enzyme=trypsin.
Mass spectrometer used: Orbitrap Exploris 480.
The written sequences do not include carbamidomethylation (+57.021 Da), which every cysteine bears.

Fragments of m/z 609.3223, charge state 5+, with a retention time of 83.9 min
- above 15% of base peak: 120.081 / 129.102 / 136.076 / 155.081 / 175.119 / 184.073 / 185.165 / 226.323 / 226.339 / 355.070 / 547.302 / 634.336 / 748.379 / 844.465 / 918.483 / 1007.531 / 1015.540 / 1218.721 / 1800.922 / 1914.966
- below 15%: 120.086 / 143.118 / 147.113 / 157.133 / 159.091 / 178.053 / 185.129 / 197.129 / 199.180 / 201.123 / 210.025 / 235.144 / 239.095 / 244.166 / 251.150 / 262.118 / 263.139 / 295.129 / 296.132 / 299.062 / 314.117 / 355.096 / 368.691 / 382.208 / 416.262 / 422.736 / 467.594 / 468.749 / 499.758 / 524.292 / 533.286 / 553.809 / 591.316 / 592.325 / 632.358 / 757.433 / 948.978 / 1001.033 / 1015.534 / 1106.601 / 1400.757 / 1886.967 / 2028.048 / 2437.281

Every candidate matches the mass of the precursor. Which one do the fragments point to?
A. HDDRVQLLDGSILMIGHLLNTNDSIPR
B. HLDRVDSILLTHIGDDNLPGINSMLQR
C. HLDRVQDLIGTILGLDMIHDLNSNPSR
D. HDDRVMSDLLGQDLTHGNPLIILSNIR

B, i.e. HLDRVDSILLTHIGDDNLPGINSMLQR. A count of matched b and y ions gives 3 for A, 18 for B, 2 for C and 1 for D.

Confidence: 99%
Fragment matches: b17+ at 1914.97, y6+ at 748.38, b16+ at 1800.92, y5+ at 634.34, y8+ at 918.48, y1+ at 175.12, y4+ at 547.30, y3+ at 416.26, b13++ at 757.43, y9+ at 1015.53, b18+ at 2028.05, b2+ at 251.15, b12+ at 1400.76, a17+ at 1886.97, b17-H2O++ at 948.98, b11++ at 632.36, int NLPG at 382.21, b6++ at 368.69, y9-NH3++ at 499.76, b8++ at 468.75, b14+++ at 524.29, b12+++ at 467.59